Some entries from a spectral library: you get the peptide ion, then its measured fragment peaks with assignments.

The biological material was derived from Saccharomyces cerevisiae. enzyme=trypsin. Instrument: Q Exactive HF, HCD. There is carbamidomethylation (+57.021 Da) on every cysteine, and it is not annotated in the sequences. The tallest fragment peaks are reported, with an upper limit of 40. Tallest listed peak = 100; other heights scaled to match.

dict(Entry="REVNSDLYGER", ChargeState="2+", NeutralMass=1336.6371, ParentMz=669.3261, mass_to_charge=np.array([101.071, 102.055, 110.072, 112.087, 119.082, 129.102, 136.076, 147.113, 157.109, 158.092, 173.129, 175.119, 187.071, 195.076, 219.113, 227.103, 230.113, 241.130, 269.124, 286.151, 326.143, 344.156, 507.220, 637.331, 660.322, 660.813, 684.296, 701.322, 814.406, 848.418, 949.477, 953.435, 977.470, 1034.496, 1052.500, 1107.518, 1135.546, 1163.532, 1181.542, 1278.598]), y=np.array([5, 5, 7, 9, 17, 12, 18, 9, 11, 10, 6, 49, 7, 7, 8, 5, 17, 8, 10, 6, 5, 14, 7, 57, 17, 100, 12, 57, 15, 7, 6, 6, 10, 6, 11, 11, 7, 18, 16, 6]), label=["", "imm E", "", "imm R-NH3", "", "", "imm Y", "", "y1-H2O", "y1-NH3", "", "y1", "int(GE)", "", "", "", "", "", "b2-NH3", "b2", "", "y3-NH3", "y4-NH3", "y5", "precursor-H2O^2+", "precursor-NH3^2+", "b6-NH3", "b6", "b7", "", "a8", "y8", "b8", "b9", "y9", "", "", "b10", "y10", ""])
Assignment confidence: confident